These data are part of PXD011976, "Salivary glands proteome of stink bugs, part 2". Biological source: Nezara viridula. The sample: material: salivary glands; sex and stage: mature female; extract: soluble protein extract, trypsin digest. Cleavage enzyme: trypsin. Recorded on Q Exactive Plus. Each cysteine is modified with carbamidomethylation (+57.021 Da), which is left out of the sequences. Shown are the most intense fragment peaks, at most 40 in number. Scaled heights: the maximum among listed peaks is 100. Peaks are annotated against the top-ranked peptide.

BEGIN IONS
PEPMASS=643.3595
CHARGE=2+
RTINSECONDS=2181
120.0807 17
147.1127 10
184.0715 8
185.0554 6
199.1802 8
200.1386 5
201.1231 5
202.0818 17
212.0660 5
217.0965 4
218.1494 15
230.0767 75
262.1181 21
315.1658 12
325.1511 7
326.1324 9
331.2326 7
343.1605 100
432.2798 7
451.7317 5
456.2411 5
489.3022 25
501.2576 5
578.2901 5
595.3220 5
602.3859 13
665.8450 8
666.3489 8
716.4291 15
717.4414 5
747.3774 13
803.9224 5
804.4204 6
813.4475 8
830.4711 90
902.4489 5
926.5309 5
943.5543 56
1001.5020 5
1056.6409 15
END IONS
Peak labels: 343.1605: b(3); 830.4711: y(8); 230.0767: b(2); 943.5543: y(9); 489.3022: y(5); 202.0818: a(2); 1056.6409: y(10); 716.4291: y(7); 218.1494: y(2); 602.3859: y(6); 315.1658: a(3); 147.1127: y(1); 326.1324: b(3)-NH3; 813.4475: y(8)-NH3; 331.2326: y(3); 325.1511: b(3)-H2O; 432.2798: y(4); 201.1231: y(2)-NH3; 456.2411: b(4); 200.1386: y(2)-H2O; 926.5309: y(9)-NH3; 212.0660: b(2)-H2O
First choice: NDLINNLGTIAK [99%]
Modifications: none
Chemical formula: C55H96N16O19
Calculated mass: 1284.7038 Da
Precursor mass error: +0.5 ppm
Explained intensity: 78%
Backbone bonds with an ion: 10 of 11
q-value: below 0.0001
Species: Nezara viridula
Precursor neutral mass: 1284.704 Da
Stretches of unproven order: N1-D2